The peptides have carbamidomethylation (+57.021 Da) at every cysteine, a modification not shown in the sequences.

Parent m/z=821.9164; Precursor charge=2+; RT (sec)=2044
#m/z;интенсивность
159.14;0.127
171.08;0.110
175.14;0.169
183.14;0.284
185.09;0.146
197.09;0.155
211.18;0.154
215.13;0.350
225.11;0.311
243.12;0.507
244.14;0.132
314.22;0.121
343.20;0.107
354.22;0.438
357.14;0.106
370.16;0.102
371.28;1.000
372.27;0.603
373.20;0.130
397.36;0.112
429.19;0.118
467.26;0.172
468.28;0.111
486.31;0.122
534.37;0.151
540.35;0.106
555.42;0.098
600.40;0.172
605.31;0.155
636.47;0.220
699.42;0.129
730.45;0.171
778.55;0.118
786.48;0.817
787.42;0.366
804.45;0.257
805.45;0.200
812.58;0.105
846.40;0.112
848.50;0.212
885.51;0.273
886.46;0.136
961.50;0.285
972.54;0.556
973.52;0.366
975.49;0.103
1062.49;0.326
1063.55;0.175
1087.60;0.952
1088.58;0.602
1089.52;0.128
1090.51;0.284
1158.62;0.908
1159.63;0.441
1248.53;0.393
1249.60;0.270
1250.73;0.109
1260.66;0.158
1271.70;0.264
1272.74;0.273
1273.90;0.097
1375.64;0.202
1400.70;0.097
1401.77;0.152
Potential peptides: {"ELELADSVSVNDPVR": "confident"}
Modifications: none
Chemical formula: C69H115N19O27
Error: -1.7 ppm
Intensity explained: 59%
Backbone bonds with an ion: 12 of 14
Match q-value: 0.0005
Precursor neutral mass: 1641.818 Da
Order not fixed by the main ion series: E1-L2, P13-V14
Interpreted peaks: 371.28: y3, 1087.60: y10, 1158.62: y11, 786.48: y7, 1088.58: y10 13C, 972.54: y9, 243.12: b2, 1159.63: y11 13C, 354.22: b3-H2O, 787.42: y7 13C, 973.52: y9 13C, 215.13: a2, 225.11: b2-H2O, 1272.74: b12, 885.51: y8, 1271.70: y12, 636.47: y12++, 467.26: b4-H2O, 600.40: y5, 175.14: y1, 886.46: y8 13C, 699.42: y6, 486.31: y4, 1400.70: y13, 1273.90: b12 13C

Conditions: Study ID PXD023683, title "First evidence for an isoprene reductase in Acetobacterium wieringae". Pooled cell aggregates bead-beaten, 30 kDa filter washed, FASP with DTT/iodoacetamide and trypsin; nanoLC C18 30 min gradient, Orbitrap Fusion Lumos positive ESI data-dependent acquisition, label-free. Conditions of this sample: organism: enrichment culture (Acetobacterium wieringae and Comamonas sp.); material: cells; medium: H2/bicarbonate minimal medium; treatment: isoprene; time: 10 days. The proteins were cleaved with trypsin. How were the spectra acquired? On Orbitrap Fusion Lumos, using HCD. Expect fragment mass errors of up to 0.5 m/z.